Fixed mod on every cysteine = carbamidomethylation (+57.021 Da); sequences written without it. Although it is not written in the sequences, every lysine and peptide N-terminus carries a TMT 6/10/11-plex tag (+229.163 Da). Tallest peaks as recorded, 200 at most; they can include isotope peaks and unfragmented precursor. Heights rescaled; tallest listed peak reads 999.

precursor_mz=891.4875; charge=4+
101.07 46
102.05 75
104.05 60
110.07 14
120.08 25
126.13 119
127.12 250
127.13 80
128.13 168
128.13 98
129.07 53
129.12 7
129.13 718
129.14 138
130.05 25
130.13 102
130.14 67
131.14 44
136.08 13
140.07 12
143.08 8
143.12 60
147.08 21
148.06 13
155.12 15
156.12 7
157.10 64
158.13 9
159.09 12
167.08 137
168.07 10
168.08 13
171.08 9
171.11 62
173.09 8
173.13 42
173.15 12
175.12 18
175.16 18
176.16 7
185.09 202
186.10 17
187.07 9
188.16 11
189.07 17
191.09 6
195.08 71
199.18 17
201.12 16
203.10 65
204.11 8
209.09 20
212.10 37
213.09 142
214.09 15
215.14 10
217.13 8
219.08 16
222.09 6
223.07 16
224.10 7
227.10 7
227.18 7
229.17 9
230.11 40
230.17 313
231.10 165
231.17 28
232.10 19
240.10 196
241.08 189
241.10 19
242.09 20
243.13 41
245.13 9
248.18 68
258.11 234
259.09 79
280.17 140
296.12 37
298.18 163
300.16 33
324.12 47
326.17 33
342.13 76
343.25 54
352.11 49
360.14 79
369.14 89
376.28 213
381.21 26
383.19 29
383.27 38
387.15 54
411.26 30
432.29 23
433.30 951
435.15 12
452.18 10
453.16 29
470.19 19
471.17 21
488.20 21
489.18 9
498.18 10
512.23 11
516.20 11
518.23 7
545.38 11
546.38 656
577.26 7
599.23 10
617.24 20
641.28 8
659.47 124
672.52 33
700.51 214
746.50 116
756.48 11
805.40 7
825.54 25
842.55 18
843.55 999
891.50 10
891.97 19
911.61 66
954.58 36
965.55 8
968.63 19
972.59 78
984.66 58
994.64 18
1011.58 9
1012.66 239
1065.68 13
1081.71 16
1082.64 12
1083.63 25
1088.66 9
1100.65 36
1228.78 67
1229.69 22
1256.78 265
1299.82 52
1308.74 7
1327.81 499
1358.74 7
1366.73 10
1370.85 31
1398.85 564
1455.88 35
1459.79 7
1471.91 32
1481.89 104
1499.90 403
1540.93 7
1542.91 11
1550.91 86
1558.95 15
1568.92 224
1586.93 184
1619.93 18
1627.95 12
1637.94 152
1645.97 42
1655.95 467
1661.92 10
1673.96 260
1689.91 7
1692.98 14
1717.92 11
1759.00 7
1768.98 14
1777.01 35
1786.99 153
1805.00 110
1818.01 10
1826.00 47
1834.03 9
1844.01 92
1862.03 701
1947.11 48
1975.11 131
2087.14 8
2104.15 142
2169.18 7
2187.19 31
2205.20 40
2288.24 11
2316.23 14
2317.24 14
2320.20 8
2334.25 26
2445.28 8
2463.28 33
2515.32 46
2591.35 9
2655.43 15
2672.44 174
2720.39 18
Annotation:
y1	376.28
y2	433.30
y3	546.38
y4	659.47
y5	746.50
y6	843.55
y7	972.59
y8	1100.65
y9	1229.69
y10	1358.74
y11	1459.79
b1	343.25
b2	700.51
b4	911.61
b5	1012.66
b7	1256.78
b8	1327.81
b9	1398.85
b10	1499.90
b11	1586.93
b12	1673.96
b13	1805.00
b14	1862.03
b15	1975.11
b16	2104.15
b17	2205.20
b18	2334.25
b19	2463.28
b20	2591.35
b21	2720.39
y6-H2O	825.54
y7-H2O	954.58
y8-H2O	1082.64
y8-NH3	1083.63
b5-H2O	994.64
b10-H2O	1481.89
b11-H2O	1568.92
b12-H2O	1655.95
b13-H2O	1786.99
b14-H2O	1844.01
b16-NH3	2087.14
b17-H2O	2187.19
b18-H2O	2316.23
b19-H2O	2445.28
a2	672.52
a5	984.66
a7	1228.78
a8	1299.82
a9	1370.85
a10	1471.91
a11	1558.95
a12	1645.97
a13	1777.01
a14	1834.03
a15	1947.11
int AA	143.08
int GL-CO	143.12
int PS-CO	157.10
int PS-H2O	167.08
int GL	171.11
int AT	173.09
int SI-CO	173.13
int PS	185.09
int MG	189.07
int SM-CO	191.09
int II-CO	199.18
int SI	201.12
int ET-CO	203.10
int EP-H2O	209.09
int PN	212.10
int ET-H2O	213.09
int LE-CO	215.14
int PF-CO	217.13
int SM	219.08
int EP	227.10
int II	227.18
int EQ-CO	230.11
int ET	231.10
int EQ-H2O	240.10
int EE-H2O	241.08
int LE	243.13
int PF	245.13
int EQ	258.11
int EE	259.09
int PSI-H2O	280.17
int PSI	298.18
int GLE	300.16
int ETE-H2O	342.13
int ETE	360.14
int EEQ-H2O	369.14
int EEQ	387.15
int PSII	411.26
int TEEQ	488.20
int ETEE	489.18
int EEQE	516.20
Imm-Q	101.07
Imm-E	102.05
Imm-M	104.05
Imm-F	120.08
whole tag	230.17
reporter ion	126.13
reporter ion	127.12
reporter ion	127.13
reporter ion	128.13
reporter ion	128.13
reporter ion	129.13
reporter ion	129.14
reporter ion	130.13
reporter ion	130.14
reporter ion	131.14
int PS-H2O 13C	168.08
int PS 13C	186.10
int ET-CO 13C	204.11
int ET-H2O 13C	214.09
whole tag 13C	231.17
int ET 13C	232.10
int EQ-H2O 13C	241.10
int EE-H2O 13C	242.09
b18-H2O 13C	2317.24
Plausible peptides:
1. LKPNTPFAATSSMGLETEEQEPSIIGK (prob. 0.99)
Error: +0.0 ppm
Matched intensity: 89%
Backbone bonds with an ion: 24 of 26
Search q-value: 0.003
Protein match: Protein-glutamine gamma-glutamyltransferase E (TGM3, Q08188)
Location: 460-486
Neutral mass: 3561.921 Da

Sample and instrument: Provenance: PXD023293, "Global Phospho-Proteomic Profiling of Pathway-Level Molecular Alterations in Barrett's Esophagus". Origin (species): Homo sapiens. The sample: material: esophageal biopsy; multiplexed: Barrett's esophagus, paired adjacent normal and non-Barrett's control biopsies. Proteolysis was carried out with trypsin. Instrument: Q Exactive HF-X. Fragment m/z values are singly charged equivalents where a charge could be assigned, and as recorded otherwise.